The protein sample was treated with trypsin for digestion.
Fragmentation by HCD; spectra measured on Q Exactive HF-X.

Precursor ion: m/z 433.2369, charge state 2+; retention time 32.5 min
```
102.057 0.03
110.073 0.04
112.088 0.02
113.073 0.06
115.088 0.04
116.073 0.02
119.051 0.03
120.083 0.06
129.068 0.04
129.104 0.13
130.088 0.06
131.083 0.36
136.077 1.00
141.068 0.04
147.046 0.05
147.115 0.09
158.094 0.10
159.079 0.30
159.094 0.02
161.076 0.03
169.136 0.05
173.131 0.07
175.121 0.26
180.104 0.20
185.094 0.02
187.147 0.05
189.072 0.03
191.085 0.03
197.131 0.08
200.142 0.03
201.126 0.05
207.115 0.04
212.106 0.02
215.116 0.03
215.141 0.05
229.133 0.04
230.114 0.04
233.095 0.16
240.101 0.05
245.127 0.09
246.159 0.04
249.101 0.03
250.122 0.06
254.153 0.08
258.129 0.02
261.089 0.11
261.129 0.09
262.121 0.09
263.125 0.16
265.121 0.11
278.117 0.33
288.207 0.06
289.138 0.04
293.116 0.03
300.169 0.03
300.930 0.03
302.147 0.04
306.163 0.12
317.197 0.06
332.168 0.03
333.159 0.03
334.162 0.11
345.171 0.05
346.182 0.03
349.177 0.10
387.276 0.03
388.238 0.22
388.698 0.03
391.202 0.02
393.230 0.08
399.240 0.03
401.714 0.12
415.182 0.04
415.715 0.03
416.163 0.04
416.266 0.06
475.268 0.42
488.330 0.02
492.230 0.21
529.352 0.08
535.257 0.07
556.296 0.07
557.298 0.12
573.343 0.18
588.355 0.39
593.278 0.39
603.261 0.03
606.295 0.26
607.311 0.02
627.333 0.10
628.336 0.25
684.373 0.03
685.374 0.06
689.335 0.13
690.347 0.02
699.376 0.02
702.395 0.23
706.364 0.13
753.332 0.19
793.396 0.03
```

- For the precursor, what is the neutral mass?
  The expression (m/z − 1.00728) × 2 evaluates to 864.459 Da.

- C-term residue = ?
  Arginine (R)

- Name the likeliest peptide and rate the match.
  YNLSAAAR (99%)

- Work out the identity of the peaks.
  112.088 [R-NH3 immonium] | 136.077 [Y immonium] | 158.094 [y1-NH3] | 175.121 [y1] | 212.106 [SAA-H2O internal] | 229.133 [y2-NH3] | 230.114 [SAA internal] | 246.159 [y2] | 250.122 [a2] | 261.089 [b2-NH3] | 278.117 [b2] | 300.169 [y3-NH3] | 317.197 [y3] | 388.238 [y4] | 391.202 [b3] | 475.268 [y5] | 588.355 [y6] | 685.374 [y7-NH3] | 702.395 [y7]

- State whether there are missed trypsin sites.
  None.

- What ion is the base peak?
  For m/z 136.077, the assignment is Y immonium: the immonium ion of tyrosine.